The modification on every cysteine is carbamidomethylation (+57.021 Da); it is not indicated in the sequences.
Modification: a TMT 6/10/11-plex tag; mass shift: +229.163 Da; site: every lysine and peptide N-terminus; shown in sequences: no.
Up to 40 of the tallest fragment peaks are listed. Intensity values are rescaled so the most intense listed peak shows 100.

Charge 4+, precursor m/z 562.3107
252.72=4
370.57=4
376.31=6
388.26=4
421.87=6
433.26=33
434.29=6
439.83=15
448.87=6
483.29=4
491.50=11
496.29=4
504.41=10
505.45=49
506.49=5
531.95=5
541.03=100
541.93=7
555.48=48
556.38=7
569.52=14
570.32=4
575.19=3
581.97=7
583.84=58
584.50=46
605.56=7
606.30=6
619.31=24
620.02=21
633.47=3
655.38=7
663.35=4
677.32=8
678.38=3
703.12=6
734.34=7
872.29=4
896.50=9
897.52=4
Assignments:
  376.31 y1 +K
  433.26 y2 +G
  504.41 y3 +A
  252.72 y3^2
  421.87 y7^2
  555.48 y10^2 +PP[+15.9949]G
  583.84 y11^2 +G
  619.31 y12^2 +A
  388.26 b2 +TG
  655.38 b5 +PP[+15.9949]G
  896.50 b8 +PSG
  505.45 b9^2 +I
  541.03 b10^2 +A
  569.52 b11^2 +G
  734.34 b6-18
  434.29 y2 M+1
  897.52 b8 M+1
Top candidate: TGPP[+15.9949]GPSGIAGPP[+15.9949]GPP[+15.9949]GAAGK
Estimated confidence: 0.60
Lower-ranked matches: none found
Neutral mass: 2245.214 Da

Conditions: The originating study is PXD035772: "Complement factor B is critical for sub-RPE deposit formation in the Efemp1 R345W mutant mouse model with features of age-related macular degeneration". The sample comes from Mus musculus. The protease here was trypsin. Instrument = Orbitrap Fusion Lumos; fragmentation = CID. Low-resolution MS/MS; allow 0.5 m/z on fragment masses.